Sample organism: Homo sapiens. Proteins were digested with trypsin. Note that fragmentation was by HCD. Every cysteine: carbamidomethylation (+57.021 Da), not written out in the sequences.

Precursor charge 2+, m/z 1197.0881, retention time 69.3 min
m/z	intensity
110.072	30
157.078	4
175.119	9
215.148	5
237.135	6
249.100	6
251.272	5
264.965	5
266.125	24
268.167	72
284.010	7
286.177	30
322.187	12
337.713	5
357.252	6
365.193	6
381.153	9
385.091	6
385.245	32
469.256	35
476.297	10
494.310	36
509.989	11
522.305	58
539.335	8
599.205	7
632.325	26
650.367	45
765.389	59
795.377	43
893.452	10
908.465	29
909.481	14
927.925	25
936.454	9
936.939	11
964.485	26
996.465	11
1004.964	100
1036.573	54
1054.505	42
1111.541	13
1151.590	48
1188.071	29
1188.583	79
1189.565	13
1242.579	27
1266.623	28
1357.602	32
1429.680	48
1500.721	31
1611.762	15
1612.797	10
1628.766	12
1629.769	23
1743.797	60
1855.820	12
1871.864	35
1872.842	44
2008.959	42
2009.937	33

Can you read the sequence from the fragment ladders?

The precursor has m/z 1197.0881 and charge 2+, which gives a neutral mass of 2392.162 Da.

Reading from the C-terminal end, the y series starts at water plus a proton (19.018):
y1 175.119: +156.101 = R
y2 322.187: +147.068 = F
y3 469.256: +147.069 = F
y4 632.325: +163.069 = Y
y5 795.377: +163.052 = Y
y6 908.465: +113.088 = L/I
y7 1036.573: +128.108 = K
y8 1151.590: +115.017 = D
y9 1266.623: +115.033 = D
y10 1429.680: +163.057 = Y
y11 1500.721: +71.041 = A
y12 1628.766: +128.045 = Q
y13 1743.797: +115.031 = D
y14 1871.864: +128.067 = Q
What remains between the final y ion and the whole peptide (MH+)? 521.30 = a gap, left open

The b ions, taken from the N-terminus, build up from a proton (1.007):
b(n) 286.177: +285.170 = a gap, left open
b(n) 385.245: +99.068 = V
b(n) 522.305: +137.060 = H
b(n) 650.367: +128.062 = Q
b(n) 765.389: +115.022 = D
b(n) 893.452: +128.063 = Q
b(n) 964.485: +71.033 = A
b(n) 1242.579: +278.094 = a gap that could be D + Y, or F + M, or M + M(+15.99)
b(n) 1357.602: +115.023 = D

Partial sequence: <gap 285.170>VHQDQAYDDKLYYFFR. L stands for leucine or isoleucine, which have the same mass.

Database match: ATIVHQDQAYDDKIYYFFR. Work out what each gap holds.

285.170 = ATI (calculated 285.169)
Whole peptide: calculated 2392.149 Da, measured 2392.162.

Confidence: confident
Peaks accounted for:
* 110.072 = immonium H
* 175.119 = y_1
* 237.135 = VH internal
* 266.125 = HQ internal
* 268.167 = b_3-H2O
* 286.177 = b_3
* 322.187 = y_2
* 357.252 = a_4
* 365.193 = VHQ internal
* 381.153 = HQD internal
* 385.245 = b_4
* 469.256 = y_3
* 494.310 = a_5
* 522.305 = b_5
* 632.325 = y_4
* 650.367 = b_6
* 765.389 = b_7
* 795.377 = y_5
* 893.452 = b_8
* 908.465 = y_6
* 927.925 = y_14-NH3++
* 964.485 = b_9
* 996.465 = y_15-NH3++
* 1004.964 = y_15++
* 1036.573 = y_7
* 1054.505 = y_16++
* 1151.590 = y_8
* 1188.071 = precursor-H2O++
* 1188.583 = precursor-NH3++
* 1242.579 = b_11
* 1266.623 = y_9
* 1357.602 = b_12
* 1429.680 = y_10
* 1500.721 = y_11
* 1611.762 = y_12-NH3
* 1628.766 = y_12
* 1629.769 = y_12 iso1
* 1743.797 = y_13
* 1871.864 = y_14